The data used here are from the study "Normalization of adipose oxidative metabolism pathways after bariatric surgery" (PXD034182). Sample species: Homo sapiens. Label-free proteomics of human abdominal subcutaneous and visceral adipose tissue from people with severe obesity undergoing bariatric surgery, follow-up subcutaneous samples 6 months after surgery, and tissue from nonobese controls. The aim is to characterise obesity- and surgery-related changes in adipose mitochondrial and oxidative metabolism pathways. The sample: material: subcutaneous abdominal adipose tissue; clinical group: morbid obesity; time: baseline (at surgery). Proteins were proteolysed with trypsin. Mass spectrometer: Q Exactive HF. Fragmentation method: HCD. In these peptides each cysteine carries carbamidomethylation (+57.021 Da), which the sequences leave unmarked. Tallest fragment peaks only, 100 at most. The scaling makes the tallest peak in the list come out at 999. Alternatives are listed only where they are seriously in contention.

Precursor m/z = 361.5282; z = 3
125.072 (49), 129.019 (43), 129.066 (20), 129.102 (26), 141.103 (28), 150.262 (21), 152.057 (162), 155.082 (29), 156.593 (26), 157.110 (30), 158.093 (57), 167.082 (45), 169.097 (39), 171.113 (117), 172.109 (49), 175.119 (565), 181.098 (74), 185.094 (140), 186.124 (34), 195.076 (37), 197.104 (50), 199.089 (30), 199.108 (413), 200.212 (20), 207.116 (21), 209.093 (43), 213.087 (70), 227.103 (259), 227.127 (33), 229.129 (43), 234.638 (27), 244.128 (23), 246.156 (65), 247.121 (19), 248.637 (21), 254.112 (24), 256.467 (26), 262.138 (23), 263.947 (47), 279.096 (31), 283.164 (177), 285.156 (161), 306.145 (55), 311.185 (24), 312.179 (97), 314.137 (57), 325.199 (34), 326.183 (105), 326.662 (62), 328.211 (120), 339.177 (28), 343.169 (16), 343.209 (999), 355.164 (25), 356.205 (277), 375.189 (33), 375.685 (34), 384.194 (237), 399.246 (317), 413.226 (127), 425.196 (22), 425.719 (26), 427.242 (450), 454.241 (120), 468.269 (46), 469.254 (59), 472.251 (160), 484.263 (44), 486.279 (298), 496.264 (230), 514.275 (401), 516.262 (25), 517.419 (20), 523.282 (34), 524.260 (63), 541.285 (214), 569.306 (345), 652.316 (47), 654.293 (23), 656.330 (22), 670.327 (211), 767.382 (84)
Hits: {"RGAAASPEPAR": "99%"}
Chemical formula: C44H75N17O15; Calculated monoisotopic mass: 1081.5629 Da; Bonds covered: 7 of 10; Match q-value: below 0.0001; Species: Homo sapiens
Explained peaks:
| m/z | ion |
|---|---|
| 129.066 | int(GA) |
| 141.103 | int(PA-CO) |
| 157.110 | y1-H2O |
| 158.093 | y1-NH3 |
| 167.082 | int(SP-H2O) |
| 169.097 | int(PA) |
| 172.109 | y3++ |
| 175.119 | y1 |
| 185.094 | int(SP) |
| 197.104 | b2-NH3 |
| 199.108 | int(PE-CO) |
| 209.093 | int(PE-H2O) |
| 227.103 | int(PE) |
| 229.129 | y2-NH3 |
| 246.156 | y2 |
| 248.637 | b6-H2O++ |
| 285.156 | y5++ |
| 325.199 | y3-H2O |
| 326.183 | y3-NH3 |
| 328.211 | a4 |
| 339.177 | b4-NH3 |
| 343.209 | y3 |
| 356.205 | b4 |
| 399.246 | a5 |
| 427.242 | b5 |
| 454.241 | y4-H2O |
| 472.251 | y4 |
| 486.279 | a6 |
| 496.264 | b6-H2O |
| 514.275 | b6 |
| 569.306 | y5 |
| 656.330 | y6 |
Probable co-eluting peptide: DPTPEQTHR (3+, m/z 360.84): b2 213.087, y2 312.179, b3 314.137, y3 413.226, y4 541.285, y5 670.327, y6 767.382